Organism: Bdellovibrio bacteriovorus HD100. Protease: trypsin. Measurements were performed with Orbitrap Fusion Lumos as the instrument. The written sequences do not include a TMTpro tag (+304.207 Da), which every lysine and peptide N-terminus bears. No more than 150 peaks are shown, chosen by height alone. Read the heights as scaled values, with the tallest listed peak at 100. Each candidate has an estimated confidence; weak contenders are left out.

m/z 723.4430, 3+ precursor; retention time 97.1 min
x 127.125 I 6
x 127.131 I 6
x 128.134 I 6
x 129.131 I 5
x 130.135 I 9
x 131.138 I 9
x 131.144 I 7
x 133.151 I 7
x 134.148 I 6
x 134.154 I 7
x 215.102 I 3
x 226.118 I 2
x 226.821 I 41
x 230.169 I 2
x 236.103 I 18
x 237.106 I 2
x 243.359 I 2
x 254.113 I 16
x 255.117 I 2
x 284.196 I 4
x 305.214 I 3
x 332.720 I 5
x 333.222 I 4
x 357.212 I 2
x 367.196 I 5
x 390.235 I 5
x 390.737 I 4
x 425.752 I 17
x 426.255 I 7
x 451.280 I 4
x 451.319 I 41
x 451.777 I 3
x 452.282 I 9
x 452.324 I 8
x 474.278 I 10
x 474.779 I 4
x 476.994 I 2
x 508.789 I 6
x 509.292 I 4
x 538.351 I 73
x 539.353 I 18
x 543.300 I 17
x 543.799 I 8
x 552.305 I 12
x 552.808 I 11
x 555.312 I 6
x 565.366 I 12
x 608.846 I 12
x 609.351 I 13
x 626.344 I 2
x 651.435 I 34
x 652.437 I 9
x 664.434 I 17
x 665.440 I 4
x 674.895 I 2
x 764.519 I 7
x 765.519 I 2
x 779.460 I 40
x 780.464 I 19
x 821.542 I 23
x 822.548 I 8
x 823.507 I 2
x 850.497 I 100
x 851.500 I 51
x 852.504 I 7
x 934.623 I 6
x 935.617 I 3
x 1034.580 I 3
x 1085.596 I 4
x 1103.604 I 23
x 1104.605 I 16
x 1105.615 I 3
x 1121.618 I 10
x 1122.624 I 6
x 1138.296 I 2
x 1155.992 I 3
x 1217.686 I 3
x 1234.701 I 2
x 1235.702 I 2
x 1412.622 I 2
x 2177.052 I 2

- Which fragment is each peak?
  y1 +K at 451.319; y2 +S at 538.351; y3 +L at 651.435; y4 +L at 764.519; y5 +G at 821.542; y6 +L at 934.623; b1 +F at 452.282; b2 +L at 565.366; b3 +V at 664.434; b4 +D at 779.460; b5 +A at 850.497; b7 +PS at 1034.580; b8 +S at 1121.618; b9 +I at 1234.701; b8-H2O at 1103.604; int. VD at 215.102; int. ILG at 284.196; int. PSSILG at 555.312; intact tag at 305.214; tag reporter at 127.125; tag reporter at 127.131; tag reporter at 128.134; tag reporter at 129.131; tag reporter at 130.135; tag reporter at 131.138; tag reporter at 131.144; tag reporter at 133.151; tag reporter at 134.148; tag reporter at 134.154; y1 iso1 at 452.324; y2 iso1 at 539.353; y3 iso1 at 652.437; b3 iso1 at 665.440; y4 iso1 at 765.519; b4 iso1 at 780.464; y5 iso1 at 822.548; b5 iso1 at 851.500; b5 iso2 at 852.504; b8-H2O iso1 at 1104.605; b8-H2O iso2 at 1105.615; b8 iso1 at 1122.624; b9 iso1 at 1235.702

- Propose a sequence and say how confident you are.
  FLVDAPSSILGLLSK, very high, 99%

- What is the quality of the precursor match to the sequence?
  m/z (calc) = 723.4444; error = -1.9 ppm.